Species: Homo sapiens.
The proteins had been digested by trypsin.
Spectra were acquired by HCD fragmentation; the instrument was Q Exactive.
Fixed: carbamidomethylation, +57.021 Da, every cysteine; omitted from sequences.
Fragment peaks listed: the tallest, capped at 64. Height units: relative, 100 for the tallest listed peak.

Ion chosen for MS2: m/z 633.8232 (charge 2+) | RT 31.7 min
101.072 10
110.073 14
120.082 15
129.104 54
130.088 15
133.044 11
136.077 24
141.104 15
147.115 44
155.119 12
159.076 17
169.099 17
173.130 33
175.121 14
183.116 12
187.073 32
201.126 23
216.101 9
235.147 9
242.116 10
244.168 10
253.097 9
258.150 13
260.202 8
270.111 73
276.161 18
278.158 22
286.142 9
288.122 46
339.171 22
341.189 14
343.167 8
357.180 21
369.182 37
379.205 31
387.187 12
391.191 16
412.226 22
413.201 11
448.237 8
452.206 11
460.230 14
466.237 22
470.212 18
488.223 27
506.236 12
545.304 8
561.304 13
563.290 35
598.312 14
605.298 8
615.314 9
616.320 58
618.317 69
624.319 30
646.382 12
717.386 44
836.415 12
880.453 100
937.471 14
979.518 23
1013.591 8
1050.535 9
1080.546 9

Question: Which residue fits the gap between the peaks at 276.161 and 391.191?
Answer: Difference 115.030, in line with aspartate (D) (residue mass 115.027).

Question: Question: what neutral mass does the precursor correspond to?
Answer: 1265.632 Da; that is (m/z − 1.00728) times 2.

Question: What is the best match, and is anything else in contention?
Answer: DATVYVGGLDEK, probability 0.99

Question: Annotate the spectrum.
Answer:
129.10  y1-H2O+
130.09  y1-NH3+
136.08  imm(Y)
147.12  y1+
159.08  a2+
187.07  b2+
258.15  y2-H2O+
270.11  b3-H2O+
276.16  y2+
286.14  internal GLD
288.12  b3+
343.17  internal GGLD
369.18  b4-H2O+
391.19  y3+
618.32  y6+
717.39  y7+
880.45  y8+
979.52  y9+

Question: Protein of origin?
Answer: Splicing factor 3B subunit 4 (SF3B4, Q15427), residues 12 to 23.